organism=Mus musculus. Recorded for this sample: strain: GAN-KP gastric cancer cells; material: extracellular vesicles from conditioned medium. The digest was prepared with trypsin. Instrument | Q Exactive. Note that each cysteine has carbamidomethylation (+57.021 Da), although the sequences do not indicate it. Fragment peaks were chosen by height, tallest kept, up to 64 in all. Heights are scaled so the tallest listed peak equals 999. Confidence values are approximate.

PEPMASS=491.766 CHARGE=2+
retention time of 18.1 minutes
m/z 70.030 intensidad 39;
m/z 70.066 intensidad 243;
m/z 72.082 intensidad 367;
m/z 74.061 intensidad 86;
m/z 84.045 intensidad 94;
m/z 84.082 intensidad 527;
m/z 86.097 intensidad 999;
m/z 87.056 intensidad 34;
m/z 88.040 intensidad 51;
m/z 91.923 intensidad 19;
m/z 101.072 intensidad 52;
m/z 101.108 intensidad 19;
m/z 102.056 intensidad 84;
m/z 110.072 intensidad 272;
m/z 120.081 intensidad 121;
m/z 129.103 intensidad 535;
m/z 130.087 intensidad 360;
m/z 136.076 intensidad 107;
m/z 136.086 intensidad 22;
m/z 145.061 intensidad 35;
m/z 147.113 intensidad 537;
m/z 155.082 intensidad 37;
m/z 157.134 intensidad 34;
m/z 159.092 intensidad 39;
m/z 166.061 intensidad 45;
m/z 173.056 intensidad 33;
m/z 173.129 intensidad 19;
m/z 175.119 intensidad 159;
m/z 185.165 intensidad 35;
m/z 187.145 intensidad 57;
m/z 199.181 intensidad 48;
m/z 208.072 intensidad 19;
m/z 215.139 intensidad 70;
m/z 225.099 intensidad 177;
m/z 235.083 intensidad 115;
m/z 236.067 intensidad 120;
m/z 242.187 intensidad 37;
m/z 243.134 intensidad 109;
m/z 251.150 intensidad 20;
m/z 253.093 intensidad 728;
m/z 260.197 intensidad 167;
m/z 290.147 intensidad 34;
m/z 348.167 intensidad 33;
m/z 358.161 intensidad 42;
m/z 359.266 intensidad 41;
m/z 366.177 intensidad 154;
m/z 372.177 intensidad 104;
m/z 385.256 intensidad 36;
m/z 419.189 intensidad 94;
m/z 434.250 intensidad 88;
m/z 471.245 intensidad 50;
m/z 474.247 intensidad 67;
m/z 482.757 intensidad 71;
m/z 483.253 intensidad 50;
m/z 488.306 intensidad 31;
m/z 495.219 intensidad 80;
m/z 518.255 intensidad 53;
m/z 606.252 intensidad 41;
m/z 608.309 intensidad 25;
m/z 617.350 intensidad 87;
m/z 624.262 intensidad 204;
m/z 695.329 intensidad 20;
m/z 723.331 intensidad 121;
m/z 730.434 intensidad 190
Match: DHLEEVLK, firm, 99%
Mods: none
Molecular formula: C43H71N11O15
Monoisotopic mass: 981.5131 Da
Explained intensity: 79%
Bond coverage: 7 of 7
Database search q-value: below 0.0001
Source protein: Inositol 1,4,5-trisphosphate-gated calcium channel ITPR3 (Itpr3, P70227)
Location: 229-236
Species: Mus musculus
Measured neutral mass: 981.517 Da
Residues whose order the peaks leave open: none
Matched peaks:
72.082,immonium V
84.045,immonium E-H2O
84.082,immonium K-NH3
86.097,immonium L/I
88.040,a1
101.108,immonium K
102.056,immonium E
110.072,immonium H
129.103,y1-H2O
130.087,y1-NH3
147.113,y1
215.139,internal LE-CO
225.099,a2
235.083,b2-H2O
242.187,y2-H2O
243.134,internal LE
251.150,internal HL
253.093,b2
260.197,y2
348.167,b3-H2O
358.161,internal EEV
359.266,y3
366.177,b3
372.177,internal LEE
434.250,y7++
471.245,internal LEEV
482.757,p-H2O++
483.253,p-NH3++
488.306,y4
495.219,b4
606.252,b5-H2O
617.350,y5
624.262,b5
723.331,b6
730.434,y6